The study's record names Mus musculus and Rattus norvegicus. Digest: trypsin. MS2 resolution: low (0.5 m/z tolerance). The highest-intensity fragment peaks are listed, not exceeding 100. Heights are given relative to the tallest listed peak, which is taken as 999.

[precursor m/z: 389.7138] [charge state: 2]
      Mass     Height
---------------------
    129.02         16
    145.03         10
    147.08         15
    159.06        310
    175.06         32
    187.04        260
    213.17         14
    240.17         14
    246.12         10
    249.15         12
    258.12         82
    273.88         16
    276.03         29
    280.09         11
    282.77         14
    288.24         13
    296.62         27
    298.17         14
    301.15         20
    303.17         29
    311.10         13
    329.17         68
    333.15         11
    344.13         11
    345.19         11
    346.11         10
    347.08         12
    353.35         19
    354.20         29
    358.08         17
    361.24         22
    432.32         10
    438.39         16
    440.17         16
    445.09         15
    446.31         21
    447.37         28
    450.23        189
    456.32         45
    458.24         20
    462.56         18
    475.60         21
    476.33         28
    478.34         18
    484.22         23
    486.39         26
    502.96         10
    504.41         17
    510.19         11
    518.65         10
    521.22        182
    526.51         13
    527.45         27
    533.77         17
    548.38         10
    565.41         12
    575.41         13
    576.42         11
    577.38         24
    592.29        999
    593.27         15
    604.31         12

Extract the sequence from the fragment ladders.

Neutral precursor mass: 777.413 Da, from m/z 389.7138 at charge 2+.

We read the y series from the C-terminus, starting from water plus a proton (19.018):
y1 175.06: +156.04 = R
y2 303.17: +128.11 = K/Q
y3 450.23: +147.06 = F
y4 521.22: +70.99 = A
y5 592.29: +71.07 = A
Gap between the last y ion and the whole peptide (MH+): 186.13 = a gap that may be W, or A + D, or E + G, or S + V (this step gives no order)

In the b series, reading runs from the N-terminus and begins at a proton (1.007):
b? 187.04: +186.03 = a gap that may be W, or A + D, or E + G, or S + V (this step gives no order)
b? 258.12: +71.08 = A
b? 329.17: +71.05 = A
b? 476.33: +147.16 = F
From the end of the b ladder to the whole peptide (MH+, less water): 284.08 = a gap that may be F + H, or H + M(+15.99), or K/Q + R (this step gives no order)

These singly charged ions give only part of the sequence: <186.03>AAF(K/Q)R.

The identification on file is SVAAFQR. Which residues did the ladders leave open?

- SV: calculated 186.100, observed 186.03
Total: 777.413 Da calculated, 777.413 Da from the precursor.

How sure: high, 99%
Assigned peaks:
592.29,y5
159.06,a2
187.04,b2
450.23,y3
521.22,y4
258.12,b3
329.17,b4
175.06,y1
303.17,y2
476.33,b5
296.62,y5^2+
301.15,a4
593.27,y5 isotope